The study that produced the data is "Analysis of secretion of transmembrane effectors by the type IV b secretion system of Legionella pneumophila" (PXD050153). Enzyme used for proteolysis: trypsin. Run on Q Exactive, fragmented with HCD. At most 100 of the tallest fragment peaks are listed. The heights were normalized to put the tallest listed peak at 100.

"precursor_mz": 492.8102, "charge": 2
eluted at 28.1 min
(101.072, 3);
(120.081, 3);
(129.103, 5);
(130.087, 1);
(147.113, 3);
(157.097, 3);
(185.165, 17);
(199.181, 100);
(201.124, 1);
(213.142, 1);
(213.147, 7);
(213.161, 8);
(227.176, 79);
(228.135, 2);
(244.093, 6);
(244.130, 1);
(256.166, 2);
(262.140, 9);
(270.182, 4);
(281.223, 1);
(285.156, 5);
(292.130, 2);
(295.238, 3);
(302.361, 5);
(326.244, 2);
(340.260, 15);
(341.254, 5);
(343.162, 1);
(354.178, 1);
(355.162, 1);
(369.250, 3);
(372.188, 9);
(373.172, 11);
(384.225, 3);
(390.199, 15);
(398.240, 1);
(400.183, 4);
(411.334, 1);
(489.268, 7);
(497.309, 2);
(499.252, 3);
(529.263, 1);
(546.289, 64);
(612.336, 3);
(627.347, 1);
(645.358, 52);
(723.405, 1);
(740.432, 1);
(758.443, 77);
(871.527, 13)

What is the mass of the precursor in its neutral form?
A neutral mass of 983.606 Da follows from (m/z − 1.00728) × 2.

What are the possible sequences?
LLLVGVQDK
Confidence: confident

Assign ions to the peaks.
* 101.072 = imm(Q)
* 129.103 = y1-H2O
* 130.087 = y1-NH3
* 147.113 = y1
* 157.097 = int. VG
* 185.165 = int. LV-CO
* 199.181 = a2
* 213.161 = int. LV
* 227.176 = b2
* 228.135 = int. VQ
* 244.093 = int. QD
* 244.130 = y2-H2O
* 256.166 = int. VGV
* 262.140 = y2
* 270.182 = int. LVG
* 285.156 = int. GVQ
* 326.244 = int. LLV
* 340.260 = b3
* 343.162 = int. VQD
* 369.250 = int. LVGV
* 372.188 = y3-H2O
* 373.172 = y3-NH3
* 384.225 = int. VGVQ
* 390.199 = y3
* 400.183 = int. GVQD
* 489.268 = y4
* 529.263 = y5-NH3
* 546.289 = y5
* 627.347 = y6-H2O
* 645.358 = y6
* 740.432 = y7-H2O
* 758.443 = y7
* 871.527 = y8

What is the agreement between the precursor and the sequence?
The error is +4.4 ppm relative to the theoretical m/z of 492.8080.